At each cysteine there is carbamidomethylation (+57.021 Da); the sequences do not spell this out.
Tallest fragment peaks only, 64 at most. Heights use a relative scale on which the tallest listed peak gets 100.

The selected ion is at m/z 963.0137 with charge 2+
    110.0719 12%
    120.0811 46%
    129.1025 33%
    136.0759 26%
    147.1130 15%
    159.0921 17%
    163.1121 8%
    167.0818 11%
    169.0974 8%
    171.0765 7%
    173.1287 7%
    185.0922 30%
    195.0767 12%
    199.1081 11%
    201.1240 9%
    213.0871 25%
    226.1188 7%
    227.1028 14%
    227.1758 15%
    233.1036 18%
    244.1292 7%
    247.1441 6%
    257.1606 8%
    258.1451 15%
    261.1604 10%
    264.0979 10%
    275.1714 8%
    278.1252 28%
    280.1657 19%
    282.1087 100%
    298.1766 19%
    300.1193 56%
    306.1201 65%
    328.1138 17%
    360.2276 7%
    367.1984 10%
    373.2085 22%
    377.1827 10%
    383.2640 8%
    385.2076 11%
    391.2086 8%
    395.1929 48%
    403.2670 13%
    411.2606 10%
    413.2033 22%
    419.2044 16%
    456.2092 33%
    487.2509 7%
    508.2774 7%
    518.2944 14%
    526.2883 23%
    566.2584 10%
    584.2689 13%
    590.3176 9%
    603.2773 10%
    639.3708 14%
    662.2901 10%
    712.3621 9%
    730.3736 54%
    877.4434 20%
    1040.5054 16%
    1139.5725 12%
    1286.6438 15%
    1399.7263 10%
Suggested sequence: DPSIILFVYFPDDKQK, probable
Modified residues: none
Theoretical neutral mass: 1923.9982 Da
Mass error: +7.6 ppm
Matched intensity: 71%
Bond coverage: 13 of 15
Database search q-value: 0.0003
Species: Equus caballus
Ion assignments:
y1 147.1130
y2 275.1714
y3 403.2670
y4 518.2944
y6 730.3736
y7 877.4434
y8 1040.5054
y9 1139.5725
y10 1286.6438
y11 1399.7263
b2 213.0871
b3 300.1193
b4 413.2033
b5 526.2883
b6 639.3708
y1-18 129.1025
y2-18 257.1606
y2-17 258.1451
y6-18 712.3621
b2-18 195.0767
b3-18 282.1087
b4-18 395.1929
b5-18 508.2774
a2 185.0922
a4 385.2076
int. SI-28 173.1287
int. SI 201.1240
int. II 227.1758
int. DK 244.1292
int. FV 247.1441
int. LF 261.1604
int. PSI-18 280.1657
int. PSI 298.1766
int. PDD 328.1138
int. LFV 360.2276
int. PSII 411.2606
int. PDDK 456.2092
int. PDDKQ 584.2689
immonium F 120.0811
immonium Y 136.0759

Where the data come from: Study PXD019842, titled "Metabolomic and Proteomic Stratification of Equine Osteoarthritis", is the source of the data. The biological source of the sample is Equus caballus. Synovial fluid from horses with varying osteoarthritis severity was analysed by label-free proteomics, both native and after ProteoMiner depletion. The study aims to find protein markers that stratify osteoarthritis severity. Sample details: material: synovial fluid; extract: native (no depletion). Digestion enzyme: trypsin. Spectrometer: Q Exactive.